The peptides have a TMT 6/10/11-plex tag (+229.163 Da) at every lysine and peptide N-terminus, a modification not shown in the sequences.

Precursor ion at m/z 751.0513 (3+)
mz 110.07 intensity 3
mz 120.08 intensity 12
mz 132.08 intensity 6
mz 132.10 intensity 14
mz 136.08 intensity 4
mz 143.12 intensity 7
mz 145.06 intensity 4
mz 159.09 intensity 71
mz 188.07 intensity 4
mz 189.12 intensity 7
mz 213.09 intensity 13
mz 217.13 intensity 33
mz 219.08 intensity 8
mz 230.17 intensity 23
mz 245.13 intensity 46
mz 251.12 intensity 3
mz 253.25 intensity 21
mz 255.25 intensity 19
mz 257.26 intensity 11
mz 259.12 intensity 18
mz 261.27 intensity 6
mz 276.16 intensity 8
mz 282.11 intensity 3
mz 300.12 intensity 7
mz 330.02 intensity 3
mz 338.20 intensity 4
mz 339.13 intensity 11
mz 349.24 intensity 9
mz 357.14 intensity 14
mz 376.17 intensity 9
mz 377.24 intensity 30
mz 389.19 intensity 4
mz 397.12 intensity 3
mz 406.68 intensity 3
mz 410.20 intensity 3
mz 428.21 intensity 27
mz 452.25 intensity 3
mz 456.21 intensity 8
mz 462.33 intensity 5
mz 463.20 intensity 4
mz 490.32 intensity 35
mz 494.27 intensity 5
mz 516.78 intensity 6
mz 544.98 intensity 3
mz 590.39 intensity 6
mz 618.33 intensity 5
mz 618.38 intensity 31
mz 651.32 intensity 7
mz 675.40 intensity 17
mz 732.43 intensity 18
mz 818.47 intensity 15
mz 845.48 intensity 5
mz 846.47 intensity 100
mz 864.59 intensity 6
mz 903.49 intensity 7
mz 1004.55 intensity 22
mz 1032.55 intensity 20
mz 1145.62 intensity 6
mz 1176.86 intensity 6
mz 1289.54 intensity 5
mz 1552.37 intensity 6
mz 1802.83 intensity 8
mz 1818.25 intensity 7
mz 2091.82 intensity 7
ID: FLQGGNWIPDSGVPFMSGI - 99%
Modified residues: only the fixed ones; Molecular formula: C102[13C]4H156N23[15N]O28S; Monoisotopic mass: 2250.1346 Da; Bond coverage: 12 of 18; From protein: Pectinesterase (KIW84_076417, A0A9D4VWF3); Residues: 472-490; Protein's organism: Pisum sativum; Measured neutral mass: 2250.132 Da; Residues whose order the peaks leave open: P9-V13, P14-M16
Peak annotations: y1 +I (132.10) | y2 +G (189.12) | y3 +S (276.16) | y6 +PFM (651.32) | b1 +F (377.24) | b2 +L (490.32) | b3 +Q (618.38) | b4 +G (675.40) | b5 +G (732.43) | b6 +N (846.47) | b7 +W (1032.55) | b8 +I (1145.62) | y4-H2O (389.19) | a1 (349.24) | a2 (462.33) | a3 (590.39) | a6 (818.47) | a7 (1004.55) | internal-SG (145.06) | internal-PD (213.09) | internal-PF-CO (217.13) | internal-MS (219.08) | internal-PF (245.13) | internal-PDS-H2O (282.11) | internal-PDS (300.12) | internal-PDSG (357.14) | internal-PFM (376.17) | internal-PDSGV (456.21) | internal-PFMS (463.20) | imm. F (120.08) | imm. W (159.09) | whole tag (230.17)

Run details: Sample: Lathyrus oleraceus subsp. oleraceus. Digestion of the proteins employed trypsin. Instrument: Q Exactive.